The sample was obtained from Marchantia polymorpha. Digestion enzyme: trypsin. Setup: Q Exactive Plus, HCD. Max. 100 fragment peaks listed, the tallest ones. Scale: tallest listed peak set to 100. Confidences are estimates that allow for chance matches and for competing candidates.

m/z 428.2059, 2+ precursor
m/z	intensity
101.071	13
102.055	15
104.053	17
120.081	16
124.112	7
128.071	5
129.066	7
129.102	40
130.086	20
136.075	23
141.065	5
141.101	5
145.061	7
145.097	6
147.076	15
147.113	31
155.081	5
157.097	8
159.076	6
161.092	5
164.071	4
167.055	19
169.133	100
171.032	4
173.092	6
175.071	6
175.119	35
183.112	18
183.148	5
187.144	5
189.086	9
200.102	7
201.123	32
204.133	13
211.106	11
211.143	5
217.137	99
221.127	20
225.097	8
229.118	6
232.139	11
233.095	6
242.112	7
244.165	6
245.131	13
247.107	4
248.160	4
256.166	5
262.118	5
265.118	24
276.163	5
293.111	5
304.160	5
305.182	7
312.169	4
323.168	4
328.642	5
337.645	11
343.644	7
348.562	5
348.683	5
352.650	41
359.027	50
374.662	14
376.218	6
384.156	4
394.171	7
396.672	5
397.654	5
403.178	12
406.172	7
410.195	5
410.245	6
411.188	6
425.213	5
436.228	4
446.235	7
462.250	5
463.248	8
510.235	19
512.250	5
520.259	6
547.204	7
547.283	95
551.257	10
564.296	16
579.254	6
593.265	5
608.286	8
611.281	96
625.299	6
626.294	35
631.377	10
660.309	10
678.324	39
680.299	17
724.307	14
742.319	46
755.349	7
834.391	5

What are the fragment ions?
ion	m/z
M immonium	104.053
y(1)	175.119
a(2)	217.137
b(2)	245.131
y(4)-NH3 2+	247.107
y(2)	276.163
y(3)-NH3	406.172
y(4)-CH4SO	446.235
y(4)	510.235
y(5)-CH4SO	547.283
y(5)-H2O	593.265
y(5)	611.281
y(6)-CH4SO	678.324
y(6)-H2O	724.307
y(6)	742.319

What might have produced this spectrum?
IMTSM[Oxidation]TR
ID confidence: firm, 98%

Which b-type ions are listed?
b2.

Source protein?
inorganic diphosphatase (AXG93_1913s1340, A0A176WL49), residues 151 to 157 (shared; other genes: 1).

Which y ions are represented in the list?
y1, y2, y4, y5 and y6.